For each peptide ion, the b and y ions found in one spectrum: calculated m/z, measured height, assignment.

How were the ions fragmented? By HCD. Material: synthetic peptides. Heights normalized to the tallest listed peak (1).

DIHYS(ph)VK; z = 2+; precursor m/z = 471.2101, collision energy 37
147.113 1.00 "y1"; 229.118 0.06 "b2"; 246.181 0.20 "y2"; 357.155 0.10 "y5(2+)"; 366.177 0.85 "b3"; 529.241 0.05 "b4"; 713.302 0.06 "y5"

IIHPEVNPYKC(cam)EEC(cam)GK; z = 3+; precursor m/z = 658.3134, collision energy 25
227.175 0.02 "b2"; 364.234 0.24 "b3"; 402.224 0.01 "b7(2+)"; 450.751 0.02 "b8(2+)"; 585.750 0.03 "y9(2+)"; 642.771 0.02 "y10(2+)"; 692.305 0.03 "y11(2+)"; 756.827 0.02 "y12(2+)"
782.281 0.08 "y6"; 803.441 0.07 "b7"; 805.353 1.00 "y13(2+)"; 873.882 0.23 "y14(2+)"; 910.376 0.05 "y7"; 1063.557 0.03 "b9"; 1170.492 0.02 "y9"

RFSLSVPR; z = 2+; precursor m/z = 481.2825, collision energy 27
175.119 0.39 "y1"; 272.172 0.21 "y2"; 304.177 0.04 "b2"; 371.240 0.04 "y3"; 391.209 0.04 "b3"; 458.272 0.12 "y4"; 504.293 0.05 "b4"; 571.356 0.05 "y5"
591.325 0.21 "b5"; 658.388 0.29 "y6"; 690.393 1.00 "b6"; 787.446 0.21 "b7"; 805.457 0.73 "y7"

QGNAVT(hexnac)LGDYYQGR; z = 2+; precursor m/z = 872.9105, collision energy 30
232.140 0.11 "y2"; 300.130 0.18 "b3"; 360.199 0.04 "y3"; 371.167 0.30 "b4"; 470.236 0.11 "b5"; 523.262 0.05 "y4"; 686.326 0.48 "y5"; 801.353 0.12 "y6"
858.374 1.00 "y7"; 971.458 0.57 "y8"; 1275.585 0.10 "y9"

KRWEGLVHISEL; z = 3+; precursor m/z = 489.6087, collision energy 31
132.102 0.34 "y1"; 261.145 0.01 "y2"; 285.203 0.02 "b2"; 300.666 0.01 "b4(2+)"; 348.177 0.02 "y3"; 385.719 0.02 "b6(2+)"; 435.253 0.04 "b7(2+)"; 503.783 1.00 "b8(2+)"
560.325 0.25 "b9(2+)"; 598.320 0.03 "y5"; 600.325 0.03 "b4"; 603.841 0.23 "b10(2+)"; 657.347 0.03 "b5"; 668.362 0.22 "b11(2+)"; 697.388 0.03 "y6"; 770.431 0.07 "b6"
869.499 0.27 "b7"; 1006.558 0.07 "b8"

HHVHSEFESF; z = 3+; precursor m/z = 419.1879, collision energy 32
166.086 1.00 "y1"; 253.118 0.18 "y2"; 256.130 0.15 "b4(2+)"; 275.125 0.19 "b2"; 299.646 0.15 "b5(2+)"; 364.167 0.55 "b6(2+)"; 374.194 0.13 "b3"; 437.701 0.21 "b7(2+)"
502.223 0.09 "b8(2+)"; 511.252 0.12 "b4"; 545.739 0.02 "b9(2+)"; 598.284 0.04 "b5"; 727.327 0.16 "b6"; 874.395 0.05 "b7"; 1003.438 0.01 "b8"

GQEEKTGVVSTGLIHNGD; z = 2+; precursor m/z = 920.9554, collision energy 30
186.087 0.31 "b2"; 305.109 0.08 "y3"; 315.130 0.27 "b3"; 442.168 1.00 "y4"; 444.173 0.17 "b4"; 555.252 0.23 "y5"; 572.267 0.12 "b5"; 668.336 0.06 "y6"
673.315 0.27 "b6"; 699.373 0.08 "y14(2+)"; 725.358 0.15 "y7"; 763.894 0.06 "y15(2+)"; 768.904 0.23 "b15(2+)"; 825.926 0.15 "b16(2+)"; 826.405 0.25 "y8"; 828.415 0.12 "y16(2+)"
829.405 0.23 "b8"; 854.437 0.12 "b17(2+)"; 913.437 0.35 "y9"; 928.473 0.19 "b9"; 1012.506 0.33 "y10"; 1168.596 0.29 "y12"; 1269.643 0.42 "y13"; 1286.659 0.10 "b13"
1397.738 0.10 "y14"; 1399.743 0.21 "b14"

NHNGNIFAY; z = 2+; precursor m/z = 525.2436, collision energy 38
182.081 1.00 "y1"; 252.109 0.46 "b2"; 253.118 0.22 "y2"; 269.112 0.04 "b5(2+)"; 366.152 0.09 "b3"; 423.173 0.11 "b4"; 537.216 0.63 "b5"; 650.300 0.58 "b6"
797.369 0.09 "b7"; 798.378 0.03 "y7"; 868.406 0.03 "b8"